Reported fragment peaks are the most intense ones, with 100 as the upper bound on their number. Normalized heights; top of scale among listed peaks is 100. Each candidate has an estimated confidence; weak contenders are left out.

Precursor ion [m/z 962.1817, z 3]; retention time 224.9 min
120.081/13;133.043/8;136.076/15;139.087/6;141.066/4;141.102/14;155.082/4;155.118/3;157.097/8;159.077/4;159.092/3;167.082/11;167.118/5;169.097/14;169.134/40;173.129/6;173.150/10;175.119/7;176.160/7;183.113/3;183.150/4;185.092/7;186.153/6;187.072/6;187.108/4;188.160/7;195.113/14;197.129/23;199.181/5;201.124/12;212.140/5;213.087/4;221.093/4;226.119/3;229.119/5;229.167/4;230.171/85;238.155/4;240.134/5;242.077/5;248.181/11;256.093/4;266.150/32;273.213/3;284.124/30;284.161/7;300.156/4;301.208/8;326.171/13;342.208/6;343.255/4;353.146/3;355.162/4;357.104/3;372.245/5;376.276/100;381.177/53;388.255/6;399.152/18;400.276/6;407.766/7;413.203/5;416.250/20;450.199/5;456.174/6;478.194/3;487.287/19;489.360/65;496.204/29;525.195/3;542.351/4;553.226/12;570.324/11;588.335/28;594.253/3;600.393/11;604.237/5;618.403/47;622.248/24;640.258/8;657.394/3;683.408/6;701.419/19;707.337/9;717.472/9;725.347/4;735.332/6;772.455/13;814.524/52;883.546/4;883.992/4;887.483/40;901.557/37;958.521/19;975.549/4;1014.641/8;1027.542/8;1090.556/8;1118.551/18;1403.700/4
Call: [TMT6plex]-WATLADAC[Carbamidomethyl]PPADDGSLLSPVELK[TMT6plex]
Assignment confidence: high, 99%
Modified residues: a TMT 6/10/11-plex tag on the N-terminus, carbamidomethylation on C8 and a TMT 6/10/11-plex tag on K23; Molecular formula: C123[13C]8H208N28[15N]2O40S; Calculated mass: 2883.5094 Da; Error: +4.8 ppm; Bonds covered: 15 of 22
Fragment assignments: 376.276 (y1); 489.360 (y2); 618.403 (y3); 717.472 (y4); 814.524 (y5); 407.766 (y5^2); 901.557 (y6); 1014.641 (y7); 883.992 (y15^2); 416.250 (b1); 487.287 (b2); 588.335 (b3); 701.419 (b4); 772.455 (b5); 887.483 (b6); 958.521 (b7); 1118.551 (b8); 600.393 (y3-H2O); 883.546 (y6-H2O); 570.324 (b3-H2O); 683.408 (b4-H2O); 388.255 (a1); 1090.556 (a8); 141.102 (int(PA-CO)); 157.097 (int(SP-CO)); 159.077 (int(AD-CO)); 167.082 (int(SP-H2O)); 167.118 (int(PP-CO)); 169.097 (int(PA)); 169.134 (int(PV-CO)); 173.129 (int(SL-CO)); 183.113 (int(SL-H2O)); 185.092 (int(SP)); 187.072 (int(AD)); 195.113 (int(PP)); 197.129 (int(PV)); 201.124 (int(SL)); 229.119 (int(VE)); 266.150 (int(PPA)); 284.124 (int(PAD)); 284.161 (int(SPV)); 300.156 (int(LAD)); 326.171 (int(PVE)); 381.177 (int(PPAD)); 399.152 (int(PADD)); 413.203 (int(SPVE)); 456.174 (int(PADDG)); 496.204 (int(PPADD)); 553.226 (int(PPADDG)); 133.043 (imm(C(cam))); 159.092 (imm(W)); 230.171 (tag ion)

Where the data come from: The biological source of the sample is Emiliania huxleyi. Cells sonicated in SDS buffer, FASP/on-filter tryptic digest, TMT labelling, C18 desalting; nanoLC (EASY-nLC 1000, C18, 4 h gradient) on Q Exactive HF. The digestion used trypsin. Instrument = Q Exactive HF; fragmentation = HCD.